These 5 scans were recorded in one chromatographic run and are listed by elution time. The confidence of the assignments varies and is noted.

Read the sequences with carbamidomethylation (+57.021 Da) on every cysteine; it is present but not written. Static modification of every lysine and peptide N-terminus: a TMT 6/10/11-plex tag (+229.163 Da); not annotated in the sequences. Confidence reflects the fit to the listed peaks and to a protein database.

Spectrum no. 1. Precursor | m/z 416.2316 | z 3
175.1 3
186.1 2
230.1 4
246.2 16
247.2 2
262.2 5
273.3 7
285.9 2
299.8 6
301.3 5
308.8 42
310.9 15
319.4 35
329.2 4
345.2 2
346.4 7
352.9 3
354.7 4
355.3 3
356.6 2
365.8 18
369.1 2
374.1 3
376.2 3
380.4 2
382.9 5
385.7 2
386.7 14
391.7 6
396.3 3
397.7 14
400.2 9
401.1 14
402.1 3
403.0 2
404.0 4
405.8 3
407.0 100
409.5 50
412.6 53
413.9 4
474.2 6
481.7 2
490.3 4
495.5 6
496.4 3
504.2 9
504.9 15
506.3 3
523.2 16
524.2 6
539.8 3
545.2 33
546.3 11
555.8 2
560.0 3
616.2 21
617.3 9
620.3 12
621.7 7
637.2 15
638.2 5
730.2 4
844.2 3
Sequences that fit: none found
Precursor neutral mass: 1245.673 Da

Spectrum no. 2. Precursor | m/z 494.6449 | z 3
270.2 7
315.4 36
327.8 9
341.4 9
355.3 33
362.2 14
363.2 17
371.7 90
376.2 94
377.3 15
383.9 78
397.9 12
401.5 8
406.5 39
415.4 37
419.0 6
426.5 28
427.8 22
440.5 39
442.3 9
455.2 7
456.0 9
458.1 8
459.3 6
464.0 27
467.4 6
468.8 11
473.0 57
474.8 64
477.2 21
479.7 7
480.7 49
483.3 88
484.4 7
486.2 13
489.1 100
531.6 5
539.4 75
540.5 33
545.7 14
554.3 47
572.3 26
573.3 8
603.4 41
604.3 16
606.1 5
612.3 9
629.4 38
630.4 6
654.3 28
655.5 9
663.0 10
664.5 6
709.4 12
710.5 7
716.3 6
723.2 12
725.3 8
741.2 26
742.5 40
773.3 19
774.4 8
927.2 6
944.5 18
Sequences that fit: unknown
Precursor neutral mass: 1480.913 Da

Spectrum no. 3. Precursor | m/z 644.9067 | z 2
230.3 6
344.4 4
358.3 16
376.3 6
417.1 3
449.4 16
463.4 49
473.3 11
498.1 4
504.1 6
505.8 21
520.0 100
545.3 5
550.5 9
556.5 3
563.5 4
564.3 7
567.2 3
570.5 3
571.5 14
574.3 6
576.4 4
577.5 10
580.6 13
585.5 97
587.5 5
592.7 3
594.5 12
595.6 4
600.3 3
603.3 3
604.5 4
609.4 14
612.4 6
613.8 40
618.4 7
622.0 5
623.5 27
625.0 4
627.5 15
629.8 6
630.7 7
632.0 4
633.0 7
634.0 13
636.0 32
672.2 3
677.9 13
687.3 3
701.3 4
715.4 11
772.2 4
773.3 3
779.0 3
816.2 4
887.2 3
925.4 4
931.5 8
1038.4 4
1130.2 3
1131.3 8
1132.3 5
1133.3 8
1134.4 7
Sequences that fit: no peptide assigned
Precursor neutral mass: 1287.799 Da

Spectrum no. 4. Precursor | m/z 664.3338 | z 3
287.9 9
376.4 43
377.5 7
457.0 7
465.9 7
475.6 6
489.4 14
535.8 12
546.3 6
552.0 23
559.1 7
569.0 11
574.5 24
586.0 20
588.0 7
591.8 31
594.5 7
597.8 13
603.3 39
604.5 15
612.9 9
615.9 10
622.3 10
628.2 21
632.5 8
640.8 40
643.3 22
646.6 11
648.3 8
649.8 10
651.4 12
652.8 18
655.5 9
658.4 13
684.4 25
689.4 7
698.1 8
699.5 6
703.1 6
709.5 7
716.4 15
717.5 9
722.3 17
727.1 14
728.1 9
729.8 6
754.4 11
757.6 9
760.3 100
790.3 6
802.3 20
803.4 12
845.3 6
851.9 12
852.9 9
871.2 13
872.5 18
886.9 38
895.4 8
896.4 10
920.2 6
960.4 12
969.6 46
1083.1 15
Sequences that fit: no confident match
Precursor neutral mass: 1989.980 Da

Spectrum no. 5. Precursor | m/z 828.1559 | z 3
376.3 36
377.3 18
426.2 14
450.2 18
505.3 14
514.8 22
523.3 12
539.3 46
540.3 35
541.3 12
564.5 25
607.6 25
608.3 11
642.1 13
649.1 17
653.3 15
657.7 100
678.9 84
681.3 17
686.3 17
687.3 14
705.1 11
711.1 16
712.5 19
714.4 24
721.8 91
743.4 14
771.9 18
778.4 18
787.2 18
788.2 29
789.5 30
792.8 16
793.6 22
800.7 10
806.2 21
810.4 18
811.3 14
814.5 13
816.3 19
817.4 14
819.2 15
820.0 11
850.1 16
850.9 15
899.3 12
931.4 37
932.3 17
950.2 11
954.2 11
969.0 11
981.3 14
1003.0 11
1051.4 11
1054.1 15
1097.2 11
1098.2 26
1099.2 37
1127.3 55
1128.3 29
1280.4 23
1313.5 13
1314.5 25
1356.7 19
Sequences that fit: {"APPSVFAEVPQAQPVLVFK": "weak"}
Precursor neutral mass: 2481.446 Da
Fragment assignments:
* 376.3 = y1
* 523.3 = y2
* 678.9 = y10(2+)
* 681.3 = b5
* 712.5 = b12(2+)
* 792.8 = y12(2+)
* 899.3 = b7
* 931.4 = y6
* 932.3 = y6+i
* 1054.1 = b18(2+)
* 1127.3 = b9
* 1128.3 = b9+i

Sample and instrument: Organism of origin: Homo sapiens. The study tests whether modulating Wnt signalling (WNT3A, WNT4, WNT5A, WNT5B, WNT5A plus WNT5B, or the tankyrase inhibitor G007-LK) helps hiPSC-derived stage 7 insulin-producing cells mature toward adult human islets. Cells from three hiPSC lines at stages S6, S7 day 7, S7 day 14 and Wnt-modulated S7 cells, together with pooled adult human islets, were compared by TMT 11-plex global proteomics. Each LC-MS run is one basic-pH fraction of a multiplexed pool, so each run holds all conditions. Experimental condition: run type: fraction series; material: hiPSC-derived pancreatic endocrine cells and adult pancreatic islets (mixed in TMT pool); extract: basic pH reversed-phase peptide fraction. Proteolysis: trypsin. Acquired on Orbitrap Fusion with CID. MS2 resolution: low (0.5 m/z tolerance).